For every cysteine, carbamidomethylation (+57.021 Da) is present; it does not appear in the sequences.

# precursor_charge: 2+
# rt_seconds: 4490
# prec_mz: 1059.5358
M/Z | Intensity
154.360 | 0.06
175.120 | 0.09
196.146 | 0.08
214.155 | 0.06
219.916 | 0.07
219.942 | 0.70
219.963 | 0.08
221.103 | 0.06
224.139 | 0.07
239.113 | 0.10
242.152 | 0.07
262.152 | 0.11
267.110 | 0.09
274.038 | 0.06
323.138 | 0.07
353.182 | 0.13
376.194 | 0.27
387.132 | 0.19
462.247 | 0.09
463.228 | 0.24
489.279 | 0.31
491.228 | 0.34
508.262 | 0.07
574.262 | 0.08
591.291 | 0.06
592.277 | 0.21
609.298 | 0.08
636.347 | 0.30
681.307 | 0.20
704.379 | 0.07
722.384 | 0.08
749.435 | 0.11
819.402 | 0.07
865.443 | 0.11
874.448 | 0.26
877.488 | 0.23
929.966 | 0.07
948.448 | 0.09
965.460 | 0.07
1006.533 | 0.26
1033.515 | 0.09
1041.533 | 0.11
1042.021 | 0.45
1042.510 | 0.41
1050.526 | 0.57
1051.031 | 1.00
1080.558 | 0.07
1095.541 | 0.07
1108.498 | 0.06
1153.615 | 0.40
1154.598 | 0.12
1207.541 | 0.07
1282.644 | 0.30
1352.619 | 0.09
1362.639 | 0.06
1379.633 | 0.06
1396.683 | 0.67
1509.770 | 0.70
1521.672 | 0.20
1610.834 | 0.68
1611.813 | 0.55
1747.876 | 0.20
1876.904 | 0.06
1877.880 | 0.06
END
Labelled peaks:
y1 +R 175.120
y2 +S 262.152
y3 +N 376.194
y4 +L 489.279
y5 +F 636.347
y6 +L 749.435
y7 +Q 877.488
y8 +E 1006.533
y9 +F 1153.615
y10 +E 1282.644
y11 +N 1396.683
y12 +L 1509.770
y13 +T 1610.834
y14 +H 1747.876
y14^2 874.448
y15 +E 1876.904
b2 +QL 242.152
b5 +EHT 609.298
b6 +L 722.384
b8 +NE 965.460
y14-H2O^2 865.443
y15-H2O^2 929.966
b2-H2O 224.139
b3-H2O 353.182
b4-NH3 491.228
b5-H2O 591.291
b5-NH3 592.277
b6-H2O 704.379
b7-NH3 819.402
b8-NH3 948.448
b11-NH3 1352.619
a2 214.155
p-H2O^2 1050.526
p-NH3^2 1051.031
internal HT-H2O 221.103
internal HT 239.113
internal EH 267.110
Candidates: {"QLEHTLNEFEQLFLNSR": "99%"}
Chemical formula: C94H144N26O30
Precursor error: +1.4 ppm
Backbone bonds with an ion: 15 of 16
Residues the ladder does not order: Q1-L2

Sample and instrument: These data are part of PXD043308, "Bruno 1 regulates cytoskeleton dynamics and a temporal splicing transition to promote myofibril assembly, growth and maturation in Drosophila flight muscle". The sample derives from Drosophila melanogaster. Conditions of this sample: material: flight muscle. Cleavage enzyme: trypsin. Instrument used: Q Exactive HF. Fragmentation used: HCD.